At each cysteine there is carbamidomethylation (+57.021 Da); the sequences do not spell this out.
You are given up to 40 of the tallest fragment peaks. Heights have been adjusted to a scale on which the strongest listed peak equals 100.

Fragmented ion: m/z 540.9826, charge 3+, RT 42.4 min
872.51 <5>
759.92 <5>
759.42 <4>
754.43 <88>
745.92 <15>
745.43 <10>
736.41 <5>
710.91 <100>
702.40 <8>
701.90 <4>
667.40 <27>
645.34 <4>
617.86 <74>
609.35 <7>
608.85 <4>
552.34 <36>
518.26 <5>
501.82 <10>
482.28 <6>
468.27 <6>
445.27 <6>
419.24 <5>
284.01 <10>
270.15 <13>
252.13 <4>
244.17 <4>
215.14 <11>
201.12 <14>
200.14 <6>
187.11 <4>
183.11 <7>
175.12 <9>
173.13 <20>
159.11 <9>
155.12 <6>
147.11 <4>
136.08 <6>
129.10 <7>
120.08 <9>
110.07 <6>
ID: LSSVMTIVKSRPFR [0.99]
Modifications: none
Chemical formula: C72H125N21O19S
Backbone bonds with an ion: 9 of 13
Source protein: rRNA methyltransferase 3, mitochondrial (MRM3, Q9HC36)
Protein positions: 104-117
Taxon: Homo sapiens
Observed mass: 1619.926 Da
Assignments: 120.08: immonium F | 159.11: internal SV-CO | 173.13: a2 | 175.12: y1 | 183.11: b2-H2O | 187.11: internal SV | 201.12: b2 | 215.14: internal TI | 270.15: b3-H2O | 419.24: y3 | 445.27: y7^2 | 501.82: y8^2 | 518.26: b5 | 552.34: y9^2 | 608.85: y10-H2O^2 | 617.86: y10^2 | 645.34: y5-NH3 | 667.40: y11^2 | 701.90: y12-H2O^2 | 710.91: y12^2 | 745.43: y13-H2O^2 | 745.92: y13-NH3^2 | 754.43: y13^2 | 872.51: y7-NH3

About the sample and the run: The sample derives from Homo sapiens. Cleavage enzyme: trypsin. The fragments were produced by HCD.